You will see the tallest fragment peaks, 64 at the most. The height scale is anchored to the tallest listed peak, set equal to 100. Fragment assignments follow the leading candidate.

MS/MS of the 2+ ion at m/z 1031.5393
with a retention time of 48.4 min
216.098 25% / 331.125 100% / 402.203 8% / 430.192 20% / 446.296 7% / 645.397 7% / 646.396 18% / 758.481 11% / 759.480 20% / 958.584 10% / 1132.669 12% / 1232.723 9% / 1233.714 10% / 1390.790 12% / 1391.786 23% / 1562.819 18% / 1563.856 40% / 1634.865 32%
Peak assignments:
446.296  y4
645.397  y6 +AQ
758.481  y7 +L
958.584  y9 +TV
216.098  b2 +TN
331.125  b3 +D
430.192  b4 +V
ID: TNDVAGDGTTTATVLAQSLVK
Estimated confidence: 90%
Lower-ranked matches: n/a
Modifications: none
Molecular formula: C86H148N24O34
Calculated monoisotopic mass: 2061.0590 Da
Mass error: +2.5 ppm
Intensity explained: 47%
Cleavages seen: 7 of 20
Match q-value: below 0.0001
From protein: Chaperonin GroEL (groEL, A0A9R0U687)
Location: 80-100
Order taken from the database: T1-N2, A5-A12, T13-V14, A16-Q17, S18-K21

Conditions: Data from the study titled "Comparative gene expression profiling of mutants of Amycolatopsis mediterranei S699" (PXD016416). Sampled organism(s): Amycolatopsis mediterranei S699. Conditions of this sample: material: cells. Enzymatic digestion was performed using trypsin. Analysis was carried out on Q Exactive.